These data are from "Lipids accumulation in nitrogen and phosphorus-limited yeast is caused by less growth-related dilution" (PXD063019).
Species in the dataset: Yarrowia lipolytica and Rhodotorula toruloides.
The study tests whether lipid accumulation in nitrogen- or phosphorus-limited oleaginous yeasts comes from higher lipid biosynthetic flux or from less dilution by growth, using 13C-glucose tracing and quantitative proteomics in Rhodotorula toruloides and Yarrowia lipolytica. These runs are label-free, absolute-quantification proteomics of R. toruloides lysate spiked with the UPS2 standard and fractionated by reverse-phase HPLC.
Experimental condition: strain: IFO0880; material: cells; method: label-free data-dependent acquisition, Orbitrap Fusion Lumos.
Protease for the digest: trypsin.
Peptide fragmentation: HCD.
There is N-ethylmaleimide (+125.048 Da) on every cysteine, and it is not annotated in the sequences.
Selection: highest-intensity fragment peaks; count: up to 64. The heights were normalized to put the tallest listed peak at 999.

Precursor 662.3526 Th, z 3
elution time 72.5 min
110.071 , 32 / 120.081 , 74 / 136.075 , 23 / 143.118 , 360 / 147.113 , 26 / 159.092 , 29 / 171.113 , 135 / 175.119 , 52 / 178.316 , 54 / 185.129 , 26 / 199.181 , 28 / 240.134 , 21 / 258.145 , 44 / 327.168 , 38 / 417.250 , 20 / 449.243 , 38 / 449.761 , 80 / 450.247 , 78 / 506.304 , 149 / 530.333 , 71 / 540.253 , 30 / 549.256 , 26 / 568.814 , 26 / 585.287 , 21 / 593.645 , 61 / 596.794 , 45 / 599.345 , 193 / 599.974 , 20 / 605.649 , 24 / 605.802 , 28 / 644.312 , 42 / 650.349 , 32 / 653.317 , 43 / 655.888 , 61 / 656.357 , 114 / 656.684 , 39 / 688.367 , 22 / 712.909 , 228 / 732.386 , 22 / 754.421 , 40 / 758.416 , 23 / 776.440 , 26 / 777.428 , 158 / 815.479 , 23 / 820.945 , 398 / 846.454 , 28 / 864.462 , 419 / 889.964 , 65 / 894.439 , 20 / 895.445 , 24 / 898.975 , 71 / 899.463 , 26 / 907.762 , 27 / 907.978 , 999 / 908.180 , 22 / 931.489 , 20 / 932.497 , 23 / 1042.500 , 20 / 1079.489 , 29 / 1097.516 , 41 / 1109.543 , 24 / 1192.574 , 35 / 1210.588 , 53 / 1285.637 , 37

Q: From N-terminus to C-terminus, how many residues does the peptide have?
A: 17 residues long.

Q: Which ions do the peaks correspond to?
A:
175.119 y(1)
530.333 y(4)
449.761 y(7)²⁺
506.304 y(8)²⁺
599.345 y(9)²⁺
655.888 y(10)²⁺
712.909 y(11)²⁺
777.428 y(12)²⁺
820.945 y(13)²⁺
864.462 y(14)²⁺
907.978 y(15)²⁺
171.113 b(2)
258.145 b(3)
898.975 y(15)-H2O²⁺
899.463 y(15)-NH3²⁺
240.134 b(3)-H2O
327.168 b(4)-H2O
143.118 a(2)
656.357 parent-H2O³⁺
656.684 parent-NH3³⁺
159.092 immonium W

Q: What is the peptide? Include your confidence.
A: GLSSSENIWLPRDELIR
Reliability: confident

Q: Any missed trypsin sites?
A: Uncut after R12; total 1.

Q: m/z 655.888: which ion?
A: m/z 655.888 is assigned as y(10)²⁺, that is, the last 10 residues (IWLPRDELIR), charge 2+.

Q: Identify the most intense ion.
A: m/z 907.978 is assigned as y(15)²⁺, that is, the last 15 residues (SSSENIWLPRDELIR), charge 2+.